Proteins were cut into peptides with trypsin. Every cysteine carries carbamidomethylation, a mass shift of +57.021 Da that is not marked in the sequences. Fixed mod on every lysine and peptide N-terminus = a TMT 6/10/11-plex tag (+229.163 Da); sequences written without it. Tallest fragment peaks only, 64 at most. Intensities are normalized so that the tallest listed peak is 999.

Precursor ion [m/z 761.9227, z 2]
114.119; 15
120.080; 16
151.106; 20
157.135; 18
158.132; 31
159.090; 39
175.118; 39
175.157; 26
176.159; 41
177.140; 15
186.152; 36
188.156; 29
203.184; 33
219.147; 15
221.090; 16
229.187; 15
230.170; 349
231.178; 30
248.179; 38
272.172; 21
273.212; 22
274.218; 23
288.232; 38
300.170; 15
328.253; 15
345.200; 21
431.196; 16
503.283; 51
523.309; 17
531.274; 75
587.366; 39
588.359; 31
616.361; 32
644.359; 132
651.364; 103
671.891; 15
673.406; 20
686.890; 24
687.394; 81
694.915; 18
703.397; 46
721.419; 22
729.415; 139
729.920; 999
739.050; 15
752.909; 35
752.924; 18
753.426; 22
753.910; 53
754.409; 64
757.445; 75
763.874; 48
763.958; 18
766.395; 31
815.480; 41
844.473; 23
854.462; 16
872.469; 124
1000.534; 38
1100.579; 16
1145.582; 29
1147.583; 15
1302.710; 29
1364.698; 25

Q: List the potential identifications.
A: DWIIDQM[Oxidation]K
How sure: 0.99
Also possible: none close

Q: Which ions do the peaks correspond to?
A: 523.309 [y2] | 651.364 [y3] | 766.395 [y4] | 345.200 [b1] | 531.274 [b2] | 644.359 [b3] | 757.445 [b4] | 872.469 [b5] | 1000.534 [b6] | 1147.583 [b7] | 587.366 [y3-CH4SO] | 815.480 [y5-CH4SO] | 854.462 [b5-H2O] | 503.283 [a2] | 616.361 [a3] | 844.473 [a5] | 729.920 [precursor-CH4SO++] | 752.909 [precursor-H2O++] | 159.090 [imm. W] | 230.170 [whole tag]

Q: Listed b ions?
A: b1, b2, b3, b4, b5, b6 and b7.

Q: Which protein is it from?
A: NADH dehydrogenase [ubiquinone] flavoprotein 1, mitochondrial (HaLaN_08556, A0A699ZBE8, Haematococcus lacustris), residues 22 to 29; number of other genes with the same peptide: 2.

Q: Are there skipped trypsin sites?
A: None.

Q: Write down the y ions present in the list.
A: y2, y3 and y4.